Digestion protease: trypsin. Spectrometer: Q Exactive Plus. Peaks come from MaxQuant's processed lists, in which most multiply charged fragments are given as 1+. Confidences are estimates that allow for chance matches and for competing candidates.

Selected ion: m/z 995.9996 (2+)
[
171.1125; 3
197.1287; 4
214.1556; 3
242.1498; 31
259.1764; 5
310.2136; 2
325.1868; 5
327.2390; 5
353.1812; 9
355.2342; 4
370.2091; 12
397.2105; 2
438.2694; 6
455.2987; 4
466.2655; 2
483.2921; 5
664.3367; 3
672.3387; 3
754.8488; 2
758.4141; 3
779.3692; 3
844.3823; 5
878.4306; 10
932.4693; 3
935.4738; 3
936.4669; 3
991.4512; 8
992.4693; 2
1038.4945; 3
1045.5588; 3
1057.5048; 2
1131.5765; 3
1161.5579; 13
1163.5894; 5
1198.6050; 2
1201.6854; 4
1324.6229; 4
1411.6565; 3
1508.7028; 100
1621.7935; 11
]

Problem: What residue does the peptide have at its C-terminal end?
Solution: Lysine, written K.

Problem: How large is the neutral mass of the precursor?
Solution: 1989.985 Da. Working: subtract the proton mass 1.00728 from the m/z, then multiply by 2.

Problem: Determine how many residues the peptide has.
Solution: It contains 18 residues.

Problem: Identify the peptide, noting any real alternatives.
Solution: GALQLPSYGLFD[Carbamidomethyl]AGFSYK, 90%

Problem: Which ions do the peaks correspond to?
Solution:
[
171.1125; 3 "int(GL)"
197.1287; 4 "n/a"
214.1556; 3 "a3"
242.1498; 31 "b3"
259.1764; 5 "n/a"
310.2136; 2 "n/a"
325.1868; 5 "n/a"
327.2390; 5 "n/a"
353.1812; 9 "b4-NH3"
355.2342; 4 "int(LQL)"
370.2091; 12 "b4"
397.2105; 2 "y3"
438.2694; 6 "n/a"
455.2987; 4 "a5"
466.2655; 2 "b5-NH3"
483.2921; 5 "b5"
664.3367; 3 "n/a"
672.3387; 3 "y6"
754.8488; 2 "y13++"
758.4141; 3 "n/a"
779.3692; 3 "n/a"
844.3823; 5 "y7"
878.4306; 10 "n/a"
932.4693; 3 "n/a"
935.4738; 3 "n/a"
936.4669; 3 "n/a"
991.4512; 8 "y8"
992.4693; 2 "n/a"
1038.4945; 3 "n/a"
1045.5588; 3 "n/a"
1057.5048; 2 "n/a"
1131.5765; 3 "n/a"
1161.5579; 13 "y10"
1163.5894; 5 "n/a"
1198.6050; 2 "n/a"
1201.6854; 4 "n/a"
1324.6229; 4 "y11"
1411.6565; 3 "y12"
1508.7028; 100 "y13"
1621.7935; 11 "y14"
]